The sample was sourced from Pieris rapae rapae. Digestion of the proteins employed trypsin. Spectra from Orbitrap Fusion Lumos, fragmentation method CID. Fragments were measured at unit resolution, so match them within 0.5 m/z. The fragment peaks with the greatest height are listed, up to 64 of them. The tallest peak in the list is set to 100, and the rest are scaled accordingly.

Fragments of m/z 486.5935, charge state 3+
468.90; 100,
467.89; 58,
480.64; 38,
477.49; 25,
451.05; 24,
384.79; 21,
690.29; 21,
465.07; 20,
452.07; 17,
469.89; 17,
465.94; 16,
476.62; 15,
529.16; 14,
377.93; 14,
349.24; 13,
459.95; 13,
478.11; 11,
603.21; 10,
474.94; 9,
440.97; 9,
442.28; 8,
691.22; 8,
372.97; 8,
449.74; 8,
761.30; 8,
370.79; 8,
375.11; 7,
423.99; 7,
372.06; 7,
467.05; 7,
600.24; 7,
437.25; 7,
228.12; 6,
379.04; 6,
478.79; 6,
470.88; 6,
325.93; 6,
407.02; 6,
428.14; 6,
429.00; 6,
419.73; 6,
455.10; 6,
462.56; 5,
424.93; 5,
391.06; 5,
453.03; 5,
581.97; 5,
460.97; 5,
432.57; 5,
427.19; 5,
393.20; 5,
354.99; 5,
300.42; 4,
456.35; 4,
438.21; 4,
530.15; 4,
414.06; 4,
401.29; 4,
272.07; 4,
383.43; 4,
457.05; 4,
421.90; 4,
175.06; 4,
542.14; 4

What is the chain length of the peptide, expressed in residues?
The peptide is 13 residues long.

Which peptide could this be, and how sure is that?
{"RDEKPAASDLISR": 0.99}

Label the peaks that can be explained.
y1 175.06 | b2 272.07 | b6++ 349.24 | y3 375.11 | b7++ 384.79 | y9++ 465.07 | b9-H2O++ 476.62 | parent-H2O+++ 480.64 | b4 or y10++ 529.16 | y5 603.21 | y6 690.29 | y6 M+1 691.22 | y7 761.30

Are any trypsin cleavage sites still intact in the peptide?
The count is 1, after R1.

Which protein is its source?
EF-hand domain-containing protein (PIBRA_LOCUS13977, A0A9P0U330, Pieris brassicae), residues 52 to 64; the same sequence is also encoded elsewhere (other genes: 1).

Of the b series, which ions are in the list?
b2, b6 and b7.

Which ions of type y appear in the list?
y1, y3, y5, y6, y7 and y9.